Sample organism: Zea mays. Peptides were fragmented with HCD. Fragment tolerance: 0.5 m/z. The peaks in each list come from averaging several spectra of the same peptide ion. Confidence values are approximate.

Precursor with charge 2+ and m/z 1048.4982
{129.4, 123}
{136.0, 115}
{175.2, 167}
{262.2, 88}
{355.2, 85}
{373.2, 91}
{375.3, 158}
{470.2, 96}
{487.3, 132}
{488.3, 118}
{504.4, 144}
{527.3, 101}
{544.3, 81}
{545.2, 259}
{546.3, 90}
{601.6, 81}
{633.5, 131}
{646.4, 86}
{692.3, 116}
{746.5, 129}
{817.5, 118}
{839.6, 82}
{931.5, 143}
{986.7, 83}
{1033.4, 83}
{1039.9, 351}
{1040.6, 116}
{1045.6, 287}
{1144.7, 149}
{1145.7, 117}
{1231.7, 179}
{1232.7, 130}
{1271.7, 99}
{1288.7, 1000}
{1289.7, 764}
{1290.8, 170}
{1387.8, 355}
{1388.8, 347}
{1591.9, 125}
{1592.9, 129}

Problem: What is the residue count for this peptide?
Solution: Length: 20 residues.

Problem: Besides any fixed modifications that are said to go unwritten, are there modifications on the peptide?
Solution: No.

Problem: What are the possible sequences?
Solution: QSSSDGFVGSVNNALEELSR
Confidence in the match: 99%
Other candidates: -

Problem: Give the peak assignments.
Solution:
175.2,y1+
262.2,y2+
373.2,b4-NH3+
375.3,y3+
487.3,y4-NH3+ or b5-H2O+
504.4,y4+
544.3,b6-H2O+
545.2,b6-NH3+
546.3,b6-NH3+ M+1
633.5,y5+
692.3,b7-NH3+
746.5,y6+
817.5,y7+
931.5,y8+
1039.9,precursor-H2O++
1045.6,y9+
1144.7,y10+
1145.7,y10+ M+1
1231.7,y11+
1232.7,y11+ M+1
1271.7,y12-NH3+
1288.7,y12+
1289.7,y12+ M+1
1387.8,y13+
1388.8,y13+ M+1
1591.9,y15+

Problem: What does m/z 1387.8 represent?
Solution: It is y13+ at m/z 1387.8: the last 13 residues (VGSVNNALEELSR), charge 1+.

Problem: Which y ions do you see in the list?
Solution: y1, y2, y3, y4, y5, y6, y7, y8, y9, y10, y11, y12, y13 and y15.